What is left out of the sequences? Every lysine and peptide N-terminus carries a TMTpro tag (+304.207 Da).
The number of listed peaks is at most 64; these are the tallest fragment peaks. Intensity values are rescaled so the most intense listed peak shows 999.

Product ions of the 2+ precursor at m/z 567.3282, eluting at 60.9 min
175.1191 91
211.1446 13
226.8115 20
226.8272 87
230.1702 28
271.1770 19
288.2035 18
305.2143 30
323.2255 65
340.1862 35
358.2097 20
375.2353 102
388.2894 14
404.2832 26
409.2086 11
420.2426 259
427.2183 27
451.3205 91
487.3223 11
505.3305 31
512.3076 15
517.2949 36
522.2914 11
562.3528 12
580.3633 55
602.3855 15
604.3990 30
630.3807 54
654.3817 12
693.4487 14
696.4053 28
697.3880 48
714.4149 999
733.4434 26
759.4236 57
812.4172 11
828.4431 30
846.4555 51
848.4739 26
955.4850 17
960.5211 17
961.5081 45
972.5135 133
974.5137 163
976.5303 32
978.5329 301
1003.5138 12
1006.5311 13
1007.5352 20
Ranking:
1. DPIESIR (prob. 75%)
2. DPLESLR (prob. 25%)
The I/L forms fit the peaks equally well.
Annotation, taking the likeliest candidate: 714.4149 (y6) | 420.2426 (b1) | 375.2353 (y3) | 175.1191 (y1) | 759.4236 (b4) | 630.3807 (b3) | 846.4555 (b5) | 697.3880 (y6-NH3) | 517.2949 (b2) | 340.1862 (int. PIE) | 305.2143 (cleaved tag) | 828.4431 (b5-H2O) | 696.4053 (y6-H2O) | 427.2183 (int. PIES) | 358.2097 (y3-NH3) | 271.1770 (y2-NH3) | 288.2035 (y2) | 602.3855 (a3) | 211.1446 (int. PI)

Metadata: The protein sample was treated with trypsin for digestion. MS instrument: Orbitrap Fusion Lumos.